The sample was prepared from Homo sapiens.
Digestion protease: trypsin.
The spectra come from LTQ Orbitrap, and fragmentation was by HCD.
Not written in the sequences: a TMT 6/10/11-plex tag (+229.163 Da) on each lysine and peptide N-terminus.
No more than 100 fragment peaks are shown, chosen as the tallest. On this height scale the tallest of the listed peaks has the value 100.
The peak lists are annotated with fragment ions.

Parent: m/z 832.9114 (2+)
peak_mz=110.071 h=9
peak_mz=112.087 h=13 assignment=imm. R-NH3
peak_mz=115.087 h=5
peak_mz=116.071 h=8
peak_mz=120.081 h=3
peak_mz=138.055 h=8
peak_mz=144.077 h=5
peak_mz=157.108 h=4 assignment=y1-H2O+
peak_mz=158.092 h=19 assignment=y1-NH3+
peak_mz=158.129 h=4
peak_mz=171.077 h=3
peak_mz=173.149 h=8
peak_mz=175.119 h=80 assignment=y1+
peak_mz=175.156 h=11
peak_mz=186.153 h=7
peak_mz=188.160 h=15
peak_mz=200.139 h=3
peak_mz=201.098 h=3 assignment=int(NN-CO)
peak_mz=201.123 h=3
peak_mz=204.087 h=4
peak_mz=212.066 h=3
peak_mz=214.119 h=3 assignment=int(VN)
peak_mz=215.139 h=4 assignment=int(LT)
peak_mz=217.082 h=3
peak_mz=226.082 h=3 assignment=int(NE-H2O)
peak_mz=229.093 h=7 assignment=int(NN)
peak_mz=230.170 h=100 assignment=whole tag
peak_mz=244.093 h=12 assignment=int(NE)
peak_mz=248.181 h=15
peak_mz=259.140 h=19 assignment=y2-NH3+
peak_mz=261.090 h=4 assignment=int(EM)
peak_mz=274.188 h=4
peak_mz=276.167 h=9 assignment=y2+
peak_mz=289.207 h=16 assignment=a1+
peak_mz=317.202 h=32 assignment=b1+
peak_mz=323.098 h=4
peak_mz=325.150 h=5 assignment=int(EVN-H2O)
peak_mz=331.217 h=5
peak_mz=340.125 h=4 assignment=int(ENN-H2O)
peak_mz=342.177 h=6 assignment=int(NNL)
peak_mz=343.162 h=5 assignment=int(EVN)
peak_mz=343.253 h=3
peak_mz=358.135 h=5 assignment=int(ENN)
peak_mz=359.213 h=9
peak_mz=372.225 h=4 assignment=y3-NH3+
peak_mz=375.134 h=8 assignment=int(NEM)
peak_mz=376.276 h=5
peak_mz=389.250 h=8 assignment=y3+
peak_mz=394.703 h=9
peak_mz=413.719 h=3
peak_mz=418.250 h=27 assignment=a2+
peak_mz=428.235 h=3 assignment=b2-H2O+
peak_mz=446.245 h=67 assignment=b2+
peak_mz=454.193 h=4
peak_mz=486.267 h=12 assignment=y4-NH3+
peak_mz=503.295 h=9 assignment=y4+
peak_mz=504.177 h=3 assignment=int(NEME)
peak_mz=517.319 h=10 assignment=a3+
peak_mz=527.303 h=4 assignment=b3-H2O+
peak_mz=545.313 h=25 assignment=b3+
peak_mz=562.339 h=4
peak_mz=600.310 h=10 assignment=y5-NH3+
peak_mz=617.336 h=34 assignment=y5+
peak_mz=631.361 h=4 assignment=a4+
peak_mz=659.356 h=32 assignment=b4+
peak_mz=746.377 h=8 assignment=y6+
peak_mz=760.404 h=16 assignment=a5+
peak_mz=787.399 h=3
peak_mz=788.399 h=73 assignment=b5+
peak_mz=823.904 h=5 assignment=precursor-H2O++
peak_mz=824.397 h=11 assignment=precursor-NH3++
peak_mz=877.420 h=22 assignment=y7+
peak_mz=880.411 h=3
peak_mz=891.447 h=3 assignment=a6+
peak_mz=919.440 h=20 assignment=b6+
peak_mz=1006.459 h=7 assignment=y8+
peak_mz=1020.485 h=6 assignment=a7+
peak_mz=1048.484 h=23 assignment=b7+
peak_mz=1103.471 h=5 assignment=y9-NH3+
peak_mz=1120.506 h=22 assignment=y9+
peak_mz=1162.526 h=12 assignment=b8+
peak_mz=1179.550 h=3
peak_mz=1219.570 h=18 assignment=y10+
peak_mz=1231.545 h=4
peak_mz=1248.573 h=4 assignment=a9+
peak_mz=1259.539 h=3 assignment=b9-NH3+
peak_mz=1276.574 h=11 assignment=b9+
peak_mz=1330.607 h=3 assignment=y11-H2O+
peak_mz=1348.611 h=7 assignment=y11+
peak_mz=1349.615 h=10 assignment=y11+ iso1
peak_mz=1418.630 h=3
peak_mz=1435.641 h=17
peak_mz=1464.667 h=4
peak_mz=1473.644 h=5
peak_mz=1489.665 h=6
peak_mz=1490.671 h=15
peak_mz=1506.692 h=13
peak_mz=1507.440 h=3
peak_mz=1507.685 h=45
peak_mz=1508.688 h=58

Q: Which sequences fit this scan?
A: SEVNEMENNLTR
Est. probability: 0.99

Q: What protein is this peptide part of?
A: TGF-beta-activated kinase 1 and MAP3K7-binding protein 2 (TAB2, Q9NYJ8), residues 563 to 574.

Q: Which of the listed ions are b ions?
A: b1, b2, b3, b4, b5, b6, b7, b8 and b9.

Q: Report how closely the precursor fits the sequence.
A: Expected m/z 832.9092; deviation +2.6 ppm.

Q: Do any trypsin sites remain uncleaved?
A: It has none.